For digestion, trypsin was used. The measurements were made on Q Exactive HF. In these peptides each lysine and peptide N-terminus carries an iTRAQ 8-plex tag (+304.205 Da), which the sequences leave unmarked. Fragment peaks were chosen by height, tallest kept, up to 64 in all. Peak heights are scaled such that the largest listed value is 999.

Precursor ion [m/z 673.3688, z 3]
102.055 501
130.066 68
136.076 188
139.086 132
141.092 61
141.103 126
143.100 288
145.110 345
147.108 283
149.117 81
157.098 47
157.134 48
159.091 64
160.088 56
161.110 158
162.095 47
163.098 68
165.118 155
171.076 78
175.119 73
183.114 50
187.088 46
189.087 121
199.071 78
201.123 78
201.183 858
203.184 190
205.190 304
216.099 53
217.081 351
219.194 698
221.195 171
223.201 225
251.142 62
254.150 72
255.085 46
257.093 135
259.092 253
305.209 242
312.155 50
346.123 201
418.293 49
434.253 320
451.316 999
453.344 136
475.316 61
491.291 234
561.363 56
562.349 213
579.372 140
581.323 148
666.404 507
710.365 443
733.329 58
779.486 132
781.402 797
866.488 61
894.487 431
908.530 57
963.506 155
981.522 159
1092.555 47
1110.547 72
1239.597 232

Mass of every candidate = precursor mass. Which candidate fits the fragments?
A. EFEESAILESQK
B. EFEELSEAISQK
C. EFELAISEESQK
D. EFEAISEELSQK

It's D: EFEAISEELSQK.

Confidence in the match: 0.99
Peak labels:
mz,ion
451.316,y1
781.402,b4
666.404,y3
102.055,imm(E)
710.365,b3
894.487,b5
434.253,b1
305.209,tag ion
1239.597,b8
562.349,y2-NH3
346.123,internal-SEE
981.522,b6
963.506,b6-H2O
581.323,b2
579.372,y2
779.486,y4
1110.547,b7
866.488,a5
908.530,y5
561.363,y2-H2O
1092.555,b7-H2O